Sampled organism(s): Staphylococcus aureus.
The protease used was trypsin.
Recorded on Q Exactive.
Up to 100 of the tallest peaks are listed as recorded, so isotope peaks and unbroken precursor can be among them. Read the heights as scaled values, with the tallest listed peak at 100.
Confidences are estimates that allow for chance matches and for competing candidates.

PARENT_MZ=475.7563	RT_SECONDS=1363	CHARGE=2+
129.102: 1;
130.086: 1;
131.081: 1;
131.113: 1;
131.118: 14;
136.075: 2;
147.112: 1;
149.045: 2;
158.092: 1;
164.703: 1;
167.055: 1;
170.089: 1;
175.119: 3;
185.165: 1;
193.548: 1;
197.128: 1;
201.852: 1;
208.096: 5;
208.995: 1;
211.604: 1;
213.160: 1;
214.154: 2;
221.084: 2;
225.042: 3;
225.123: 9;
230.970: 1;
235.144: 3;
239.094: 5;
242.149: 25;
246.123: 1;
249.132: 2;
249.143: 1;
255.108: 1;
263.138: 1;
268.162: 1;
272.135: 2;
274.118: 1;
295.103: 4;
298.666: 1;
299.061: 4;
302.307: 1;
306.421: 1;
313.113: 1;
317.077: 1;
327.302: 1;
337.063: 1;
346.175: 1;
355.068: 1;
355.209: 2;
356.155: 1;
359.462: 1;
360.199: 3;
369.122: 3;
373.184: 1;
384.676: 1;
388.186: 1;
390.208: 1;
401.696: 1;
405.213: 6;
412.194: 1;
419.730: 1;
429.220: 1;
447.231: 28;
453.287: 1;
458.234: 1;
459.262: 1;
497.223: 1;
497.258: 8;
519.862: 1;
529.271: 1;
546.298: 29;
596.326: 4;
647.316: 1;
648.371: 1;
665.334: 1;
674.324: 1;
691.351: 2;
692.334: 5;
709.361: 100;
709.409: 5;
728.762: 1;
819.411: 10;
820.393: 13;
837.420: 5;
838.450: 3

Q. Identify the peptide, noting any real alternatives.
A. LQYVGTNR
Assignment confidence: 99%

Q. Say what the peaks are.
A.
* 136.075 = imm. Y
* 158.092 = y(1)-NH3+
* 175.119 = y(1)+
* 214.154 = a(2)+
* 225.123 = b(2)-NH3+
* 235.144 = internal YV-CO
* 242.149 = b(2)+
* 263.138 = internal YV
* 272.135 = y(2)-NH3+
* 346.175 = y(6)-H2O++
* 373.184 = y(3)-NH3+
* 388.186 = b(3)-NH3+
* 390.208 = y(3)+
* 405.213 = b(3)+
* 429.220 = y(4)-H2O+
* 447.231 = y(4)+
* 529.271 = y(5)-NH3+
* 546.298 = y(5)+
* 691.351 = y(6)-H2O+
* 692.334 = y(6)-NH3+
* 709.361 = y(6)+
* 819.411 = y(7)-H2O+
* 820.393 = y(7)-NH3+
* 837.420 = y(7)+
Apparently also in the isolation window: LELVHNAR/2 at m/z 476.27, with y(3)+ 360.199, y(4)+ 497.258, y(5)+ 596.326, y(6)+ 709.409, y(7)+ 838.450